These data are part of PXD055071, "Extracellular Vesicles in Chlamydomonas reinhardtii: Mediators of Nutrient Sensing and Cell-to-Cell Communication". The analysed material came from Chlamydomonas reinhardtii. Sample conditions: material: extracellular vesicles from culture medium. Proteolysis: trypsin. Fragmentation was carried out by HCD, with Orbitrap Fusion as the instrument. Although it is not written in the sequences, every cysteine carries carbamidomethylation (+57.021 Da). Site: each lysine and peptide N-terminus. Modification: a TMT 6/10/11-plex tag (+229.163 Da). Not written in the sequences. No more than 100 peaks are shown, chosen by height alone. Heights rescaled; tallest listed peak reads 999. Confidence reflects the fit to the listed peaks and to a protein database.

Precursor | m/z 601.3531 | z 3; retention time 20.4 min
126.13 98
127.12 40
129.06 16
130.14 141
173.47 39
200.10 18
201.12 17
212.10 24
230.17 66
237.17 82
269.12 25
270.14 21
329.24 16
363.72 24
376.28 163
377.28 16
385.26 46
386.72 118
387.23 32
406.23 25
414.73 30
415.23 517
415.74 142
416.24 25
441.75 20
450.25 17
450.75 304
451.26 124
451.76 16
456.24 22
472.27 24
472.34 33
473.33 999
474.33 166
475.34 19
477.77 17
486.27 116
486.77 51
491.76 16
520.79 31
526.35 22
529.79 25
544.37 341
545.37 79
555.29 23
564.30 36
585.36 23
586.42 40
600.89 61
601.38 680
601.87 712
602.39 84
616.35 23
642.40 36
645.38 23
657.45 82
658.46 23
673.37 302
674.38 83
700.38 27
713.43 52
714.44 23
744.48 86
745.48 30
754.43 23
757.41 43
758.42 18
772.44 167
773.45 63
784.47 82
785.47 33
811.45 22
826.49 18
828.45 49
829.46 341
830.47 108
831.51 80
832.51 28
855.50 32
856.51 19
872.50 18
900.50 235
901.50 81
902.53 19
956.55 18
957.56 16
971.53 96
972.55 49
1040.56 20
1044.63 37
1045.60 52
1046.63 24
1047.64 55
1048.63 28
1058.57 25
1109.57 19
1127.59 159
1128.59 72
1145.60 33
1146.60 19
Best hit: VTGGEVGAASSLAPK
Estimated confidence: very high, 99%
Calculated monoisotopic mass: 1801.0351 Da | Precursor mass error: +1.3 ppm | Explained intensity: 52% | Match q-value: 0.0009 | Protein match: Uncharacterized protein (CHLRE_12g528750v5, A8J597) | Protein positions: 17-31 | Taxon: Chlamydomonas reinhardtii | Measured neutral mass: 1801.037 Da
Peaks accounted for: {"126.13": "reporter", "127.12": "reporter", "129.06": "GA internal", "130.14": "reporter", "200.10": "GAA internal", "201.12": "SL internal", "230.17": "cleaved tag", "237.17": "y2(2+)", "329.24": "b1", "376.28": "y1", "377.28": "y1+i", "473.33": "y2", "474.33": "y2+i", "475.34": "y2+2i", "526.35": "y3-H2O", "544.37": "y3", "545.37": "y3+i", "645.38": "a5", "657.45": "y4", "658.46": "y4+i", "673.37": "b5", "674.38": "b5+i", "744.48": "y5", "745.48": "y5+i", "754.43": "b6-H2O", "772.44": "b6", "773.45": "b6+i", "811.45": "b7-H2O", "829.46": "b7", "830.47": "b7+i", "831.51": "y6", "832.51": "y6+i", "872.50": "a8", "900.50": "b8", "901.50": "b8+i", "956.55": "y8-NH3", "957.56": "y8-NH3+i", "971.53": "b9", "972.55": "b9+i", "1040.56": "b10-H2O", "1058.57": "b10", "1127.59": "b11-H2O", "1128.59": "b11-H2O+i", "1145.60": "b11", "1146.60": "b11+i"}